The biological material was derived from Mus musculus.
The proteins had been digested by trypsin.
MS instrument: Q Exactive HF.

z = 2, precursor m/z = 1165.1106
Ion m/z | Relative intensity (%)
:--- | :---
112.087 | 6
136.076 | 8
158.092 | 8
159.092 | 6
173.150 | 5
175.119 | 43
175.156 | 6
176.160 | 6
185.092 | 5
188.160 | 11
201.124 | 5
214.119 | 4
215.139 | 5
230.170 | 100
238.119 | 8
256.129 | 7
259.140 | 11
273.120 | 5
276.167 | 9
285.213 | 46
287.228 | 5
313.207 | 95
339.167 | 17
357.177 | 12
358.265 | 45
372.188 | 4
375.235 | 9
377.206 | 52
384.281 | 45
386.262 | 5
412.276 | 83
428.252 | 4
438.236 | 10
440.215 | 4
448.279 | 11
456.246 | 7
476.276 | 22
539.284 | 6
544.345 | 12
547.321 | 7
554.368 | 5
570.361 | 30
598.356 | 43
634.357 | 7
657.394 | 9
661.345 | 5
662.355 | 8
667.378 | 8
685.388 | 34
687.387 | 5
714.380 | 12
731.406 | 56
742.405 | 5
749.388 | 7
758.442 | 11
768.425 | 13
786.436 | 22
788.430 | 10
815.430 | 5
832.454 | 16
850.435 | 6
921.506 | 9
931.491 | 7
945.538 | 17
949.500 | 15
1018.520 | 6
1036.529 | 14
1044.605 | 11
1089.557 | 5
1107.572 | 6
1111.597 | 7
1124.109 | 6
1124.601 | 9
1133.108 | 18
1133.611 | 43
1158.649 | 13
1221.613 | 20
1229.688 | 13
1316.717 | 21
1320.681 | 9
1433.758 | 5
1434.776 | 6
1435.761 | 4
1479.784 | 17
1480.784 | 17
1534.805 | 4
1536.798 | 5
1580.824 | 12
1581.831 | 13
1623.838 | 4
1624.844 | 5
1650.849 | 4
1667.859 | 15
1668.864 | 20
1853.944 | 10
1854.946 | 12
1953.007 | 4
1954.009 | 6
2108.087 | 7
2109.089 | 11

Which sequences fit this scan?
  (tmt)-M(ox)VWSTYSANVLTPSATVTR [almost certain]

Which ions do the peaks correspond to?
230.170 = whole tag, 412.276 = b2-CH4SO, 731.406 = y7, 377.206 = b1, 598.356 = b3-CH4SO, 175.119 = y1, 1133.611 = parent-CH4SO²⁺ isotope, 685.388 = b4-CH4SO, 786.436 = b5-CH4SO, 476.276 = b2, 1316.717 = y13, 1221.613 = b9-CH4SO, 1668.864 = y16 isotope, 1133.108 = parent-CH4SO²⁺, 1480.784 = y14 isotope, 1479.784 = y14, 945.538 = y9, 832.454 = y8, 1667.859 = y16, 949.500 = b6-CH4SO, 1036.529 = b7-CH4SO, 1581.831 = y15 isotope, 1229.688 = y12, 1158.649 = y11, 1580.824 = y15, 357.177 = int. TPSA, 1854.946 = b15 isotope, 714.380 = y7-NH3, 259.140 = y2-NH3, 448.279 = a2, 1044.605 = y10, 1853.944 = b15, 276.167 = y2, 1320.681 = b10-CH4SO, 375.235 = y3, 238.119 = int. PSA-H2O, 662.355 = b3, 136.076 = immonium Y, 158.092 = y1-NH3, 256.129 = int. PSA, 749.388 = b4, 456.246 = int. PSATV, 634.357 = y6, 547.321 = y5, 1954.009 = y18 isotope, 112.087 = immonium R-NH3, 850.435 = b5, 159.092 = immonium W, 1107.572 = b8-CH4SO, 815.430 = y8-NH3, 1433.758 = b11-CH4SO, 273.120 = int. SAN, 428.252 = int. NVLT, 372.188 = int. SANV, 1650.849 = y16-NH3, 1534.805 = b12-CH4SO, 1953.007 = y18

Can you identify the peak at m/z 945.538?
You are looking at y9 at m/z 945.538, which corresponds to the last 9 residues (LTPSATVTR), charge 1+.

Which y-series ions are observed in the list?
y1, y2, y3, y5, y6, y7, y8, y9, y10, y11, y12, y13, y14, y15, y16 and y18.

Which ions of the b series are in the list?
b1, b2, b3, b4, b5 and b15.

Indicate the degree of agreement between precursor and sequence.
That is an error of +3.4 ppm, since the calculated m/z is 1165.1066.